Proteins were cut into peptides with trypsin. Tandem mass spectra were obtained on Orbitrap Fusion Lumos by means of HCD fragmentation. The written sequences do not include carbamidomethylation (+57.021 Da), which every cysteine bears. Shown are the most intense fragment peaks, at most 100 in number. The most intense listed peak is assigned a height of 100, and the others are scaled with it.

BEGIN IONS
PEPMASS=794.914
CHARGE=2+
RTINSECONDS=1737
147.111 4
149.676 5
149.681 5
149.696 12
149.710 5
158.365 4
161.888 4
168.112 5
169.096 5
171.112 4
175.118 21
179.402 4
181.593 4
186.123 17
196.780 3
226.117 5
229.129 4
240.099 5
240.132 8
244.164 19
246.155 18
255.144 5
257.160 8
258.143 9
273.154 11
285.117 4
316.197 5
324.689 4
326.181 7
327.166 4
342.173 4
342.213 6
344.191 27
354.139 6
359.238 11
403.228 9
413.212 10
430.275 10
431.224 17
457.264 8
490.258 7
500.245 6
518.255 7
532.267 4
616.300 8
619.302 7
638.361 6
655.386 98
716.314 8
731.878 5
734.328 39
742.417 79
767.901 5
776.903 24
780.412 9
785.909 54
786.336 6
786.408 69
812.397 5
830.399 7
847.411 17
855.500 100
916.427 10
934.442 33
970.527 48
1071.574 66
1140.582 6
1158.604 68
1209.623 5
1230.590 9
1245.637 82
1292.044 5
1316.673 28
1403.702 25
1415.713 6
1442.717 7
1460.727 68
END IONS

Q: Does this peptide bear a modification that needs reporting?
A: Modifications to report: none.

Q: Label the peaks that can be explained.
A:
* 175.118 = y1 +R
* 246.155 = y2 +A
* 359.238 = y3 +I
* 430.275 = y4 +A
* 655.386 = y6 +PQ
* 742.417 = y7 +S
* 855.500 = y8 +L
* 970.527 = y9 +D
* 1071.574 = y10 +T
* 1158.604 = y11 +S
* 1245.637 = y12 +S
* 1316.673 = y13 +A
* 1403.702 = y14 +S
* 1460.727 = y15 +G
* 186.123 = b2 +KG
* 273.154 = b3 +S
* 344.191 = b4 +A
* 431.224 = b5 +S
* 518.255 = b6 +S
* 619.302 = b7 +T
* 734.328 = b8 +D
* 847.411 = b9 +L
* 934.442 = b10 +S
* 1230.590 = b13 +PQA
* 229.129 = y2-NH3
* 342.213 = y3-NH3
* 638.361 = y6-NH3
* 1442.717 = y15-H2O
* 168.112 = b2-H2O
* 169.096 = b2-NH3
* 255.144 = b3-H2O
* 326.181 = b4-H2O
* 327.166 = b4-NH3
* 413.212 = b5-H2O
* 500.245 = b6-H2O
* 716.314 = b8-H2O
* 916.427 = b10-H2O
* 316.197 = a4
* 403.228 = a5
* 490.258 = a6
* 785.909 = precursor-H2O²⁺
* 786.408 = precursor-NH3²⁺
* 226.117 = internal-PQ

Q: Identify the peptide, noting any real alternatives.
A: KGSASSTDLSPQAIAR
Assignment confidence: 99%